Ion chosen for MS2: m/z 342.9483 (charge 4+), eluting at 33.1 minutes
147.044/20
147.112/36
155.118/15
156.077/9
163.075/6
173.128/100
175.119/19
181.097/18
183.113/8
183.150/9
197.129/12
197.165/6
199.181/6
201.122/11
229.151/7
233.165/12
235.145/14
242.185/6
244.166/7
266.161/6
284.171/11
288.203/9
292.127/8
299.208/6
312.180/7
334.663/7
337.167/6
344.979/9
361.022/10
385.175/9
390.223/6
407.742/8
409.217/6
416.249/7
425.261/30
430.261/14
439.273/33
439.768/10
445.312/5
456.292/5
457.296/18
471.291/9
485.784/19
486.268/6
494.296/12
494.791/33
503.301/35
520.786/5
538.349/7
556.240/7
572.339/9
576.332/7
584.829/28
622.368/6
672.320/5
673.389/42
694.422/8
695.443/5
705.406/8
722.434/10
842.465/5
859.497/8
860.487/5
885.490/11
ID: TVYQVRPQLHK
Estimated confidence: 99%
Other possibilities: none
Monoisotopic mass: 1367.7674 Da; Precursor mass error: -2.4 ppm; Matched intensity: 37%; Stretches of unproven order: T1-V2, V5-R6, P7-L9
Fragment assignments:
| m/z | ion |
|---|---|
| 147.112 | y1 |
| 173.128 | a2 |
| 183.113 | b2-18 |
| 201.122 | b2 |
| 266.161 | y2-18 |
| 284.171 | y2 |
| 390.223 | y9^3 |
| 439.273 | y7^2 |
| 494.791 | y8-17^2 |
| 503.301 | y8^2 |
| 584.829 | y9^2 |
| 622.368 | y5 |

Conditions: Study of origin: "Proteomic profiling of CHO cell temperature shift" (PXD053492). Sample species: Cricetulus griseus. Sample details: strain: CHO-K1 (monoclonal antibody producing); material: cells; medium: SFM-II; treatment: 37 °C (no shift). Protein cleavage by trypsin. Acquired on Orbitrap Eclipse with HCD.